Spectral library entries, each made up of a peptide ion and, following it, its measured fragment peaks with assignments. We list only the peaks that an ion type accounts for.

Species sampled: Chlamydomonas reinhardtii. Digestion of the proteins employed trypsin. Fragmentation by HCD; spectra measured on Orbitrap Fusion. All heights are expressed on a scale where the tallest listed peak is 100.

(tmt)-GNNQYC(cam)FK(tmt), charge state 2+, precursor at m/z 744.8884
	m=230.171 i=78 whole tag
	m=259.196 i=5 a1
	m=287.191 i=9 b1
	m=373.242 i=5 a2
	m=376.277 i=36 y1
	m=401.234 i=11 b2
	m=487.281 i=5 a3
	m=515.278 i=16 b3
	m=523.346 i=21 y2
	m=615.345 i=12 a4
	m=643.337 i=31 b4
	m=683.377 i=34 y3
	m=735.883 i=21 prec-H2O^2
	m=736.376 i=100 prec-NH3^2
	m=778.402 i=12 a5
	m=806.403 i=24 b5
	m=846.440 i=36 y4
	m=938.439 i=10 a6
	m=957.476 i=5 y5-NH3
	m=966.433 i=25 b6
	m=974.509 i=12 y5
	m=1085.508 i=9 a7
	m=1088.544 i=14 y6
	m=1113.506 i=17 b7
	m=1202.577 i=9 y7
Est. probability: 99%

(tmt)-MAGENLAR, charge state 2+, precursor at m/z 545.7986
	m=112.087 i=5 immonium R-NH3
	m=158.092 i=15 y1-NH3
	m=175.119 i=68 y1
	m=229.130 i=14 y2-NH3
	m=230.171 i=51 whole tag
	m=246.156 i=4 y2
	m=333.217 i=12 a1
	m=361.211 i=21 b1
	m=432.252 i=14 b2
	m=456.257 i=6 y4-NH3
	m=473.286 i=22 y4
	m=489.271 i=9 b3
	m=590.317 i=7 a4
	m=618.311 i=33 b4
	m=659.351 i=17 y6
	m=704.362 i=7 a5
	m=730.385 i=44 y7
	m=732.354 i=100 b5
	m=817.448 i=14 a6
	m=827.435 i=4 b6-H2O
	m=845.442 i=43 b6
	m=888.477 i=4 a7
	m=916.473 i=35 b7
Est. probability: 99%

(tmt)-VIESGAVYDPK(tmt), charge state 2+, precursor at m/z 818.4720
	m=230.171 i=12 whole tag
	m=301.244 i=5 a1
	m=329.239 i=11 b1
	m=376.277 i=4 y1
	m=414.328 i=1 a2
	m=442.323 i=8 b2
	m=473.329 i=100 y2
	m=543.368 i=1 a3
	m=571.367 i=9 b3
	m=588.357 i=3 y3
	m=658.400 i=5 b4
	m=715.421 i=4 b5
	m=751.422 i=4 y4
	m=758.461 i=2 a6
	m=786.458 i=11 b6
	m=809.470 i=3 prec-H2O^2
	m=850.488 i=2 y5
	m=857.533 i=1 a7
	m=885.526 i=11 b7
	m=978.555 i=2 y7
	m=1048.591 i=5 b8
	m=1065.582 i=4 y8
	m=1145.604 i=1 b9-H2O
	m=1163.617 i=57 b9
	m=1194.620 i=3 y9
	m=1307.707 i=4 y10
Est. probability: 99%